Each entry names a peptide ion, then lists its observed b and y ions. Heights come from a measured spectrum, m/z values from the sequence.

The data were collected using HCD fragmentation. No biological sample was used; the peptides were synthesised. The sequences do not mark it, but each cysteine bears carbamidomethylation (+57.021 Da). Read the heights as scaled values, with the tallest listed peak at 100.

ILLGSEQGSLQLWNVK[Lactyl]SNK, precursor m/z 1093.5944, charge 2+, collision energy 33
147.113|17.4 y(1) / 227.175|63.5 b(2) / 261.156|22.3 y(2) / 348.188|54.6 y(3) / 548.304|100.0 y(4) / 647.372|27.2 y(5) /
761.415|74.1 y(6) / 947.495|63.9 y(7) / 980.510|9.1 y(17)(2+) / 1060.579|46.4 y(8) / 1126.610|13.0 b(11) / 1188.637|31.3 y(9) /
1301.721|20.7 y(10) / 1388.753|12.4 y(11) / 1445.775|44.2 y(12) / 1846.929|9.9 y(16)

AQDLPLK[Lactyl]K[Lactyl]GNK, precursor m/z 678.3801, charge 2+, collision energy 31
147.113|15.7 y(1) / 200.103|39.7 b(2) / 261.156|2.9 y(2) / 315.130|100.0 b(3) / 318.177|8.4 y(3) / 428.214|5.3 b(4) /
464.777|16.3 y(7)(2+) / 518.293|17.9 y(4) / 521.319|2.2 y(8)(2+) / 525.267|1.1 b(5) / 638.351|0.2 b(6) / 718.409|10.8 y(5) /
831.493|6.5 y(6) / 928.546|94.2 y(7) / 1041.630|12.8 y(8) / 1156.657|25.9 y(9)

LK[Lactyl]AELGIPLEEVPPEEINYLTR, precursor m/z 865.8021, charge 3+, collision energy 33
175.119|24.6 y(1) / 314.207|8.0 b(2) / 385.245|6.4 b(3) / 447.768|2.5 b(8)(2+) / 514.287|6.0 b(4) / 567.793|14.2 y(9)(2+) /
616.320|67.8 y(10)(2+) / 666.357|3.6 y(5) / 684.393|19.0 b(6) / 779.441|6.8 y(6) / 797.477|28.7 b(7) / 908.484|9.7 y(7) /
1037.526|7.7 y(8) / 1134.579|25.7 y(9) / 1231.632|100.0 y(10) / 1330.700|3.9 y(11)

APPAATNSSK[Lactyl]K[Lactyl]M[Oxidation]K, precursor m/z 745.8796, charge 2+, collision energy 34
147.113|18.0 y(1) / 169.097|85.0 b(2) / 266.150|32.3 b(3) / 294.148|14.7 y(2) / 337.187|32.9 b(4) / 408.224|17.1 b(5) /
494.264|14.4 y(3) / 509.272|2.9 b(6) / 623.315|2.9 b(7) / 661.835|19.5 y(11)(2+) / 694.380|6.4 y(4) / 710.347|78.0 b(8) /
710.361|78.0 y(12)(2+) / 781.412|8.6 y(5) / 868.444|14.0 y(6) / 982.487|15.9 y(7) / 997.495|3.3 b(10) / 1083.535|33.4 y(8) /
1154.572|23.0 y(9) / 1225.609|16.3 y(10) / 1322.662|100.0 y(11)

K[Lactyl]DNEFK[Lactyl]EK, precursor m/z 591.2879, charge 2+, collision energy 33
147.113|100.0 y(1) / 276.155|20.8 y(2) / 312.174|10.9 y(4)(2+) / 316.150|24.9 b(2) / 430.193|8.5 b(3) / 433.716|3.8 y(6)(2+) /
476.271|22.6 y(3) / 518.235|10.0 b(7)(2+) / 559.236|5.7 b(4) / 623.340|20.0 y(4) / 706.304|5.9 b(5) / 752.383|7.9 y(5) /
866.425|19.5 y(6) / 981.452|20.0 y(7) / 1035.463|6.5 b(7)

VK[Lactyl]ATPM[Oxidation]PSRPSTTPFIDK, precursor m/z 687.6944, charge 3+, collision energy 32
147.113|50.9 y(1) / 262.140|33.7 y(2) / 300.192|96.6 b(2) / 310.176|1.6 y(5)(2+) / 371.229|26.8 b(3) / 375.224|15.1 y(3) /
472.277|9.9 b(4) / 581.317|0.5 y(10)(2+) / 619.345|15.2 y(5) / 671.345|9.5 b(12)(2+) / 673.359|6.2 y(12)(2+) / 720.393|1.8 y(6) /
721.869|0.7 b(13)(2+) / 746.877|2.2 y(13)(2+) / 795.403|73.3 y(14)(2+) / 843.930|3.2 b(15)(2+) / 845.927|35.9 y(15)(2+) / 881.446|100.0 y(16)(2+) /
900.472|1.5 b(16)(2+) / 908.472|1.0 y(8) / 981.504|11.1 y(17)(2+) / 1005.525|3.9 y(9) / 1345.711|10.0 y(12)

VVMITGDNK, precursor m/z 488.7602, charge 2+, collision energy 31
147.113|17.8 y(1) / 199.144|79.6 b(2) / 261.156|34.4 y(2) / 324.172|2.8 y(6)(2+) / 330.185|12.7 b(3) / 376.183|6.9 y(3) /
389.692|0.5 y(7)(2+) / 433.204|16.6 y(4) / 443.269|2.3 b(4) / 534.252|64.9 y(5) / 544.316|0.9 b(5) / 647.336|49.5 y(6) /
778.376|100.0 y(7) / 830.408|0.7 b(8) / 877.445|10.3 y(8)

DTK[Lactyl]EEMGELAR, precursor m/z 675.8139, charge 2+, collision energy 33
175.119|18.0 y(1) / 217.082|9.4 b(2) / 246.156|10.1 y(2) / 359.240|15.5 y(3) / 417.198|15.5 b(3) / 488.283|5.9 y(4) /
545.304|45.9 y(5) / 546.241|6.5 b(4) / 567.777|6.8 y(9)(2+) / 675.283|2.0 b(5) / 676.345|46.6 y(6) / 805.387|79.6 y(7) /
934.430|100.0 y(8) / 1134.546|24.9 y(9)

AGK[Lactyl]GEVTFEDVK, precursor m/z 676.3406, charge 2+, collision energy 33
129.066|7.0 b(2) / 147.113|22.6 y(1) / 246.181|26.0 y(2) / 329.182|54.2 b(3) / 361.208|17.6 y(3) / 386.203|7.3 b(4) /
490.251|11.5 y(4) / 515.246|6.5 b(5) / 612.311|6.0 y(10)(2+) / 614.314|4.0 b(6) / 637.319|17.9 y(5) / 738.367|38.3 y(6) /
837.435|32.9 y(7) / 966.478|16.4 y(8) / 1023.499|100.0 y(9) / 1223.615|5.7 y(10)